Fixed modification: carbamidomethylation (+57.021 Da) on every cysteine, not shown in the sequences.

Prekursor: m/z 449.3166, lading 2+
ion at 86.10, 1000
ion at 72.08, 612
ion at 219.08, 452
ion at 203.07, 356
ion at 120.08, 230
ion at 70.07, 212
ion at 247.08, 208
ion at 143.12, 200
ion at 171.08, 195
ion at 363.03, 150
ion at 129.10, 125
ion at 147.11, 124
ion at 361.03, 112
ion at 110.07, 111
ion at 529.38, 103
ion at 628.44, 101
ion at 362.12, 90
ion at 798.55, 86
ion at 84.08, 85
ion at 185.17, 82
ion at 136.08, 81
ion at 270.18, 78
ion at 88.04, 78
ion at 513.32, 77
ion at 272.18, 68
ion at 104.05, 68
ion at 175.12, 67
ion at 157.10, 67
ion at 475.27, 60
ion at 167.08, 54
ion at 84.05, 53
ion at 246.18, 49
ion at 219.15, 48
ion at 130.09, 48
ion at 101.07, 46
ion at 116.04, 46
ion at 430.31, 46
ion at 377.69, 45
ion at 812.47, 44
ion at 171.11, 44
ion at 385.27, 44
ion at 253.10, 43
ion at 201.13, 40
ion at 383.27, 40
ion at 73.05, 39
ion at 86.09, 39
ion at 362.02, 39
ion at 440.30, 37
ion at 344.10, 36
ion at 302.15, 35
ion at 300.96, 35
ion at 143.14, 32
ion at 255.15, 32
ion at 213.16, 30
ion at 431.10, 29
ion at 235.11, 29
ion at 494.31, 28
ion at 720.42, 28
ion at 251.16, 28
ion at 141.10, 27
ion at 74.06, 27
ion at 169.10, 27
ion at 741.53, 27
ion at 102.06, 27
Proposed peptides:
#1 VGLVVAIVK (prob. 85%)
Mods: none
Error: +14.2 ppm
Share of listed intensity explained: 40%
Bond coverage: 7 of 8
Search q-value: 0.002
Order not fixed by the main ion series: A6-I7
Peak assignments:
86.10	imm(L/I)
72.08	imm(V)
129.10	a2
147.11	y1
529.38	y5
628.44	y6
798.55	y8
84.08	imm(K-17)
270.18	b3
157.10	b2
246.18	y2
130.09	y1-17
430.31	y4
383.27	int. LVVA
440.30	parent-18(2+)
741.53	y7

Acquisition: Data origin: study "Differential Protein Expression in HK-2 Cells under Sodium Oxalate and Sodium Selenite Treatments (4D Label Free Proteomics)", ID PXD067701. The sample is from Homo sapiens. The sample: strain: HK-2; material: cells. Digestion of the proteins employed trypsin. Instrument: Q Exactive; fragmentation: HCD.